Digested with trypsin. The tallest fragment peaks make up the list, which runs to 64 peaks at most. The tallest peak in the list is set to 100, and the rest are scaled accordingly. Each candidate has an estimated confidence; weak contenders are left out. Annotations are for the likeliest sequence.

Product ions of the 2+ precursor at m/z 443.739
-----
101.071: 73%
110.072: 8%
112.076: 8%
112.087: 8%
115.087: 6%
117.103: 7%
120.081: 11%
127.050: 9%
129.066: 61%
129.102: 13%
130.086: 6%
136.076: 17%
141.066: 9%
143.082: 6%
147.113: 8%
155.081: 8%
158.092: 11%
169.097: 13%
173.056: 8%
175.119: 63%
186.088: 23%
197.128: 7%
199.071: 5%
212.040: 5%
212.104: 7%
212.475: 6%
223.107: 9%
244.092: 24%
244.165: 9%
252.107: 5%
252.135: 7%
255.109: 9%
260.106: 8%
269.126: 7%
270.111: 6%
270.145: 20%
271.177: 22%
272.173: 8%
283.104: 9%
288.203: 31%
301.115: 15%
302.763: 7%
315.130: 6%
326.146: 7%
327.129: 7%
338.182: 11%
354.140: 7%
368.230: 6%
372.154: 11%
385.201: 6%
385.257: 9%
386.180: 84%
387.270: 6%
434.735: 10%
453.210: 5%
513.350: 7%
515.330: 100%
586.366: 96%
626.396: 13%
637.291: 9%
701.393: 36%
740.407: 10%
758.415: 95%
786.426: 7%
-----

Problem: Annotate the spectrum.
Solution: 175.12 is y1; 288.20 is y2; 387.27 is y3; 515.33 is y5; 586.37 is y6; 701.39 is y7; 758.42 is y8; 129.07 is b2; 186.09 is b3; 301.12 is b4; 372.15 is b5; 271.18 is y2-17; 740.41 is y8-18; 283.10 is b4-18; 354.14 is b5-18; 101.07 is a2; 158.09 is a3; 434.74 is prec-18^2; 115.09 is int. AA-28; 143.08 is int. AA; 173.06 is int. GD; 244.09 is int. AGD; 315.13 is int. AGDA; 112.09 is Imm-R-17

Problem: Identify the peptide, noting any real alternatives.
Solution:
#1 GAGDAAGVLR | confident, 99%

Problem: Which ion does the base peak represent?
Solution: You are looking at y5 at m/z 515.330, which corresponds to the last 5 residues (AGVLR), charge 1+.

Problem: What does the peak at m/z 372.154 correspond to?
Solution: m/z 372.154 is assigned as b5, that is, the first 5 residues (GAGDA), charge 1+.

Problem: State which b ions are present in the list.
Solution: b2, b3, b4 and b5.

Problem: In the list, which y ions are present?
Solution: y1, y2, y3, y5, y6, y7 and y8.